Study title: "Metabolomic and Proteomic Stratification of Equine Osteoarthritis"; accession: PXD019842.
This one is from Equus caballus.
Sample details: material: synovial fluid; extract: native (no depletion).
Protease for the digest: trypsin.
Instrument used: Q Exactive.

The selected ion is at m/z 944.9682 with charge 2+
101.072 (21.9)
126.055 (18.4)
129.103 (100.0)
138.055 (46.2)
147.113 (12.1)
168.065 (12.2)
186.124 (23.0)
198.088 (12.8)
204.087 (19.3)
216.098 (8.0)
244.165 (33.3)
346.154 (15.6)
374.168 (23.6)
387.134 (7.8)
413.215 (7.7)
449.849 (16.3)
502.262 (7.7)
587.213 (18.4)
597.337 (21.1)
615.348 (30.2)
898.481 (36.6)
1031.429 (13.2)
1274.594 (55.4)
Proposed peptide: (cam)-ASGTKLPEC(cam)EAVC(cam)GKPK [35%]
Precursor neutral mass: 1887.922 Da
What each peak is: 147.113 is y1, 244.165 is y2, 1274.594 is y11, 216.098 is b2, 374.168 is b4, 502.262 is b5, 615.348 is b6, 129.103 is y1-H2O, 198.088 is b2-H2O, 597.337 is b6-H2O, 101.072 is a1, 186.124 is int GK, 346.154 is int C(cam)GK, 387.134 is int PEC(cam), 587.213 is int PEC(cam)EA